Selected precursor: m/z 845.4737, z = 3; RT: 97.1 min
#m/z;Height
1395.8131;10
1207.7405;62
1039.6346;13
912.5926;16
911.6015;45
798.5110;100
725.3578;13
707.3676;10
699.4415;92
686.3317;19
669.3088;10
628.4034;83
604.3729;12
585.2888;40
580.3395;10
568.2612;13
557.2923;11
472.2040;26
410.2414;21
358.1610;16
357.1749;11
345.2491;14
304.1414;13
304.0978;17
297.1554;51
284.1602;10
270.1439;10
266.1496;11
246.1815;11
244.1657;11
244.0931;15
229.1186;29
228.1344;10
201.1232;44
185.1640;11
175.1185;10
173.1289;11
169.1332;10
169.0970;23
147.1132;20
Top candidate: DLENLTGPVSLSTPAQLVAPSVVVK [0.99]
Chemical formula: C113H192N28O37
Calculated monoisotopic mass: 2533.4003 Da
Bonds covered: 14 of 24
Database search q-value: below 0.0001
Explained peaks: {"147.1132": "y1+", "169.0970": "int(PA)", "173.1289": "y3++", "201.1232": "a2+", "228.1344": "int(NL)", "229.1186": "b2+", "244.0931": "int(EN)", "246.1815": "y2+", "266.1496": "int(PVS-H2O)", "270.1439": "int(TPA)", "284.1602": "int(PVS)", "297.1554": "int(PAQ)", "345.2491": "y3+", "357.1749": "int(LEN)", "358.1610": "b3+", "410.2414": "int(PAQL)", "472.2040": "b4+", "557.2923": "a5+", "568.2612": "b5-NH3+", "585.2888": "b5+", "604.3729": "y12++", "628.4034": "y6+", "669.3088": "b6-NH3+", "686.3317": "b6+", "699.4415": "y7+", "798.5110": "y8+", "911.6015": "y9+", "1207.7405": "y12+", "1395.8131": "y14+"}

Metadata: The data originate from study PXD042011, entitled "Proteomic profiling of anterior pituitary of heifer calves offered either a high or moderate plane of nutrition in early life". Sample: Bos taurus. Conditions of this sample: material: anterior pituitary; time: 21 weeks of age. Digestion enzyme: trypsin. Fragmentation: HCD; instrument: Q Exactive HF.